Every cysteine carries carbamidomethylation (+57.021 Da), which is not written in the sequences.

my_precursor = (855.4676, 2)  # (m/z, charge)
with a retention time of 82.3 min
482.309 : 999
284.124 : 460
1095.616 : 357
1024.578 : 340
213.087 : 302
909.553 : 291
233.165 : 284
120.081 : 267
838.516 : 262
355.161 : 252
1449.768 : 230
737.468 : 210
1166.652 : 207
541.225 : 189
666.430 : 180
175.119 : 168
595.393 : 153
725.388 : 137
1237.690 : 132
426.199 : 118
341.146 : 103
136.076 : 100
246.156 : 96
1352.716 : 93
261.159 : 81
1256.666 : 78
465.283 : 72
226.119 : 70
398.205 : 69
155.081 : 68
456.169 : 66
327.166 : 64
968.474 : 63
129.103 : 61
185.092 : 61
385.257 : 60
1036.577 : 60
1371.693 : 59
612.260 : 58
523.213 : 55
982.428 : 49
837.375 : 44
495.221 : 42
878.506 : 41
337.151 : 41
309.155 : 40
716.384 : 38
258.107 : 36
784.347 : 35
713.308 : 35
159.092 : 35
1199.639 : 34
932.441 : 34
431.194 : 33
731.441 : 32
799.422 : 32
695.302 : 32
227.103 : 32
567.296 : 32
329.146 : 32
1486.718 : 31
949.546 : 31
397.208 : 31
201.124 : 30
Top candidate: LFPDAAADATAALPPLR (prob. 99%)
Modifications: none | Chemical formula: C78H124N20O23 | Mass error: +3.4 ppm | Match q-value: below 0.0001 | From protein: Nucleotidyltransferase family protein (MXAN_1047, Q1DDG5) | Protein positions: 298-314 | Measured neutral mass: 1708.921 Da | Stretches of unproven order: L1-F2, P15-L16
Peak labels:
y1: 175.119
y3: 385.257
y4: 482.309
y5: 595.393
y6: 666.430
y7: 737.468
y8: 838.516
y9: 909.553
y10: 1024.578
y11: 1095.616
y12: 1166.652
y13: 1237.690
y14: 1352.716
y15: 1449.768
y15++: 725.388
b2: 261.159
y4-NH3: 465.283
y15-H2O++: 716.384
a2: 233.165
int. PD-CO: 185.092
int. PD: 213.087
int. DAA: 258.107
int. PDA: 284.124
int. DAAA: 329.146
int. PDAA: 355.161
int. PDAAA: 426.199
int. FPDA: 431.194
int. PDAAAD: 541.225
Imm-F: 120.081

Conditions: Species sampled: Myxococcus xanthus DK 1622. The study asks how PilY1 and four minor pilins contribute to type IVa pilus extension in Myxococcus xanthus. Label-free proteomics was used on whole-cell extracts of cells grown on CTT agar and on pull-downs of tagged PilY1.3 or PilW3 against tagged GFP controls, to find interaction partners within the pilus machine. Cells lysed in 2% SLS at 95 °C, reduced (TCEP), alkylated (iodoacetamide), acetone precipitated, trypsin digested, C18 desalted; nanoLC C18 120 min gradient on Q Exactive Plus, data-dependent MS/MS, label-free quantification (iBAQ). Experimental condition: strain: DK1622 derivative. Digest: trypsin.